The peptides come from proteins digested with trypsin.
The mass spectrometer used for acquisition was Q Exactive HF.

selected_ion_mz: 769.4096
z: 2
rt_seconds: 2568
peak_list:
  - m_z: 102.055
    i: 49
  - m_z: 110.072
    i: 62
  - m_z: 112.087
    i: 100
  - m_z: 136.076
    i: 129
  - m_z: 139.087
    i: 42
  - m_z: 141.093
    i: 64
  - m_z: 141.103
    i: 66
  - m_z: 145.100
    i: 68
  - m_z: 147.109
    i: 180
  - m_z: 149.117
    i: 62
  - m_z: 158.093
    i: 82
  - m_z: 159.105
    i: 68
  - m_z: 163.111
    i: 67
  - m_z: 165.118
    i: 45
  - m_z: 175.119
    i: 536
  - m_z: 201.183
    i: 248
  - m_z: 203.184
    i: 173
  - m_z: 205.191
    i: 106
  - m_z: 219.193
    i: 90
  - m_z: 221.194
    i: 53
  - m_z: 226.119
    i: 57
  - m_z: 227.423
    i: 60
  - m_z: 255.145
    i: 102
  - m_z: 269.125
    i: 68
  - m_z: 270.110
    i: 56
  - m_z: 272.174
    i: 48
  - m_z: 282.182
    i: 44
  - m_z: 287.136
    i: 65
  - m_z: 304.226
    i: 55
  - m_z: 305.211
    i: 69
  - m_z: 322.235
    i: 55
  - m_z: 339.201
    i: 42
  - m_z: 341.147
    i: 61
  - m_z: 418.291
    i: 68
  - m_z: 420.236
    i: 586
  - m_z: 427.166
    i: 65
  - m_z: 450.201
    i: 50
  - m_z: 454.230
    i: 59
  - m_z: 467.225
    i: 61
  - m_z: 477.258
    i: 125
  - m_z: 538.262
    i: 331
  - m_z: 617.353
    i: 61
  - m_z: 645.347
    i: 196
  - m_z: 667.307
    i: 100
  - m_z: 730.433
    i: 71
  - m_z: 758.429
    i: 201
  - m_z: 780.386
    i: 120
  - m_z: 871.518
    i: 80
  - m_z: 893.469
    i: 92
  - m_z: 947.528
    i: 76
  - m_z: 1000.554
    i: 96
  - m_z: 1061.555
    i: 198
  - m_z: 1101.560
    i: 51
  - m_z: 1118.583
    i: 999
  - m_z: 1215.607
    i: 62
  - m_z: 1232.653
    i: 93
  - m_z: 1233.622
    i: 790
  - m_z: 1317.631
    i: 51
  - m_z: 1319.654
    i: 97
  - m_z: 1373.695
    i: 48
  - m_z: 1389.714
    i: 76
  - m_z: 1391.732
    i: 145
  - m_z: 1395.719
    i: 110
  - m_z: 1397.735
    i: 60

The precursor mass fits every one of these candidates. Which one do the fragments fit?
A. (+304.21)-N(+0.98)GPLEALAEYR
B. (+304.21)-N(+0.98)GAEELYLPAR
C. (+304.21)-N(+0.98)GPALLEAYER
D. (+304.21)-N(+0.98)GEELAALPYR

Choice C ((+304.21)-N(+0.98)GPALLEAYER).

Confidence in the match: 0.99
Identified fragments: 175.119 y1, 467.225 y3, 538.262 y4, 667.307 y5, 780.386 y6, 893.469 y7, 1061.555 y9, 1118.583 y10, 420.236 b1, 477.258 b2, 645.347 b4, 758.429 b5, 871.518 b6, 1000.554 b7, 158.093 y1-NH3, 287.136 y2-NH3, 450.201 y3-NH3, 1101.560 y10-NH3, 617.353 a4, 730.433 a5, 226.119 GPA internal, 282.182 PAL internal, 339.201 GPAL internal, 102.055 imm(E), 112.087 imm(R-NH3), 136.076 imm(Y), 305.211 whole tag